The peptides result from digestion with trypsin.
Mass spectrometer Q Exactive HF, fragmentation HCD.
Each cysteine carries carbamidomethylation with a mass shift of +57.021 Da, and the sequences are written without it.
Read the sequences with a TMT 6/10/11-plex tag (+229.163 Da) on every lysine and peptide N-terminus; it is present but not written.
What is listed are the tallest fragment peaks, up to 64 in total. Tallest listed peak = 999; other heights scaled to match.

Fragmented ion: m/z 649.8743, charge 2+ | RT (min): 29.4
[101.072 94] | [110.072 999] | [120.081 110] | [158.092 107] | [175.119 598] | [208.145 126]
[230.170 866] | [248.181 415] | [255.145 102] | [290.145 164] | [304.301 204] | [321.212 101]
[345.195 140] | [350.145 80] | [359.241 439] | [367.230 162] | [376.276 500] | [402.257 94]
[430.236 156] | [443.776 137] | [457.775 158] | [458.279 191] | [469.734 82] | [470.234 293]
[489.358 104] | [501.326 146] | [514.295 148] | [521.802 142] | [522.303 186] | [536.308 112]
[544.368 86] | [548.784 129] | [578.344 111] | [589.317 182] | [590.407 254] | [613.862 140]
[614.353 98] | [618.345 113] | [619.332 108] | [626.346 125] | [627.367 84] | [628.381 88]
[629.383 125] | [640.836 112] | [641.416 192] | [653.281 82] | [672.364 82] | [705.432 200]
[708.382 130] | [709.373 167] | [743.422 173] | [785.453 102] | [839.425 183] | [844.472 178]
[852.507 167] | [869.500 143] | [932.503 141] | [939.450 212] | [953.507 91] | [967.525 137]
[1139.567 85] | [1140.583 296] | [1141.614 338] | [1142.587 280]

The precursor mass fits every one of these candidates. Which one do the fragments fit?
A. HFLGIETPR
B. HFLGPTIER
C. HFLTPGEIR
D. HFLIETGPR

D. Matched ions (b and y): 6 for A, 6 for B, 6 for C and 8 for D.

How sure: 0.98
Fragment assignments: {"immonium H": 110.072, "tag ion": 230.170, "y1": 175.119, "b1": 367.230, "y4": 430.236, "b2": 514.295, "b5": 869.500, "y8": 932.503, "immonium F": 120.081, "y1-NH3": 158.092, "y7": 785.453, "y2-NH3": 255.145, "y6": 672.364}